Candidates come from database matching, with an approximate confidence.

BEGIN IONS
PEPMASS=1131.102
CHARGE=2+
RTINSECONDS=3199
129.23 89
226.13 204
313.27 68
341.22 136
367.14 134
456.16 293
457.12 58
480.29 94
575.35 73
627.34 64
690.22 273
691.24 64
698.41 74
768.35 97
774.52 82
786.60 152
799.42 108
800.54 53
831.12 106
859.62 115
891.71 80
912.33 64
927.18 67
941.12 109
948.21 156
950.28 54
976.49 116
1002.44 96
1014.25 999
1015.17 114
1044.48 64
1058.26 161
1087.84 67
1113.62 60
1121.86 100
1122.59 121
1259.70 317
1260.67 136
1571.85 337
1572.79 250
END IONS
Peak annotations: 367.14 y_3 +GYK; 480.29 y_4 +L; 627.34 y_5 +F; 698.41 y_6 +A; 799.42 y_7 +T; 912.33 y_8 +L; 1259.70 y_11 +PIH; 1571.85 y_14 +PSK; 786.60 y_14^2; 1014.25 y_18^2; 1087.84 y_19^2 +F; 575.35 b_5; 690.22 b_6 +D; 1002.44 b_9 +PSK; 891.71 b_16^2; 948.21 b_17^2 +L; 976.49 b_18^2 +G; 1058.26 b_19^2 +Y; 1121.86 prec-H2O^2; 691.24 b_6 M+1; 800.54 y_7 M+1; 1260.67 y_11 M+1; 1572.79 y_14 M+1
Call: SFPKDDPSKPIHLTAFLGYK
Confidence in the match: 0.99
Other candidates: none found
Chemical formula: C107H161N25O29
Monoisotopic mass: 2260.1892 Da
Share of listed intensity explained: 68%
Backbone bonds with an ion: 13 of 19
Order taken from the database: P3-D5, P7-K9, P10-H12

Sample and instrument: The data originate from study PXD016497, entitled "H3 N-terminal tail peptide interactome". Sample organism: Xenopus laevis. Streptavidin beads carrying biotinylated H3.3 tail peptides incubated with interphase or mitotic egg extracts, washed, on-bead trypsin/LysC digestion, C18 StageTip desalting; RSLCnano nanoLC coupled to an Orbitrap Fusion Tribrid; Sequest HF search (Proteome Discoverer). Experimental condition: material: egg extract; extract: biotinylated H3.3 N-terminal tail peptide pull-down, streptavidin beads. Cleavage enzyme: trypsin. Frag. method: HCD. MS2 resolution: low (0.5 m/z tolerance).